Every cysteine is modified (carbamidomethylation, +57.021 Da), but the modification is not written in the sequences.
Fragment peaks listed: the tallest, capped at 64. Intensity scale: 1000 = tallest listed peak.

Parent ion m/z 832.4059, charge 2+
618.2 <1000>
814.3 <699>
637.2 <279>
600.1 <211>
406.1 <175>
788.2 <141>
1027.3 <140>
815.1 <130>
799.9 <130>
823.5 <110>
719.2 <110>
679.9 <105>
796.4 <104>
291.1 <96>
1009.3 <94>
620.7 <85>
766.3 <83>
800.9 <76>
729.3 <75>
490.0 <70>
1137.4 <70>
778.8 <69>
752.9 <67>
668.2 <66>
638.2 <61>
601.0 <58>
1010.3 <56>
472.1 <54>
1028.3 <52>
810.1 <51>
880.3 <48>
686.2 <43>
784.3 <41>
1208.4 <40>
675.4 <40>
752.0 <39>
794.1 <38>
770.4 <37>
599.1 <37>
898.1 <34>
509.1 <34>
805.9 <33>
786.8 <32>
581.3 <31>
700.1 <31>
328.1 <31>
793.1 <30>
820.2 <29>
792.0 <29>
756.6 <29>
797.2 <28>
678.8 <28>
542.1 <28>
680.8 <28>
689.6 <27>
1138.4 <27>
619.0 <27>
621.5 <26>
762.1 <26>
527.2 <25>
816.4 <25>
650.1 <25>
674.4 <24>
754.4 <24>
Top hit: LLASAAQENEPFW(diox)R
Conf.: fairly high, 85%
Modified residues: dioxidation on W13 | Calculated mass: 1662.8002 Da | Bond coverage: 7 of 13 | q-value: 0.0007 | Source protein: Peptidase B (pepB, P37095) | Protein's organism: Escherichia coli
Peak labels:
mz,ion
637.2,y4
766.3,y5 +E
880.3,y6 +N
1009.3,y7 +E
1137.4,y8 +Q
1208.4,y9 +A
719.2,y12++ +ASA
527.2,b6
784.3,b8 +QE
1027.3,b10 +NE
509.1,b6-H2O
823.5,precursor-H2O++
1028.3,b10 13C
1138.4,y8 13C

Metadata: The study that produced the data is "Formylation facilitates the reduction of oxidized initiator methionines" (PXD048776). Organism(s): Escherichia coli. Digestion protease: trypsin. Tandem mass spectra were obtained by CID. Fragment masses are of low resolution, good to about 0.5 m/z.